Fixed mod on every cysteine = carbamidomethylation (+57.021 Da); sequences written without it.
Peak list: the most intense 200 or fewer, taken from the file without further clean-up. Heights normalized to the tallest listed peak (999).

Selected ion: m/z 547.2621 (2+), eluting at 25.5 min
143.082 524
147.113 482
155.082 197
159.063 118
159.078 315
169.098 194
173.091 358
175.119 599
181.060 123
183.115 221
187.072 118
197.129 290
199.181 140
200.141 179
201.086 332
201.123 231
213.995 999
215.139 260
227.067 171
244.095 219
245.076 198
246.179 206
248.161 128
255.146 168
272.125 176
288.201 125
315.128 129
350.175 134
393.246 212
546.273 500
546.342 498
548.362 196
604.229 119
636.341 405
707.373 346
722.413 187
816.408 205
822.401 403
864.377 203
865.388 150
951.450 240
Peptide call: AAEDAGADFVK - high
Modified residues: none | Monoisotopic mass: 1092.5088 Da | Error: +0.8 ppm | Share of listed intensity explained: 30% | Bonds covered: 7 of 10 | From protein: Deoxyribose-phosphate aldolase (deoC, P9WP03) | Taxon: Mycobacterium tuberculosis
Peak labels: 143.082 b2, 147.113 y1, 244.095 internal DAG, 246.179 y2, 272.125 b3, 315.128 internal DAGA, 393.246 y3, 636.341 y6, 707.373 y7, 822.401 y8, 951.450 y9

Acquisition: Taxon: Mycobacterium tuberculosis. Sample details: material: cells; medium: Middlebrook 7H9 with OADC; extract: whole-cell lysate, in-gel trypsin digest. The digestion used trypsin. MS/MS acquired on Q Exactive.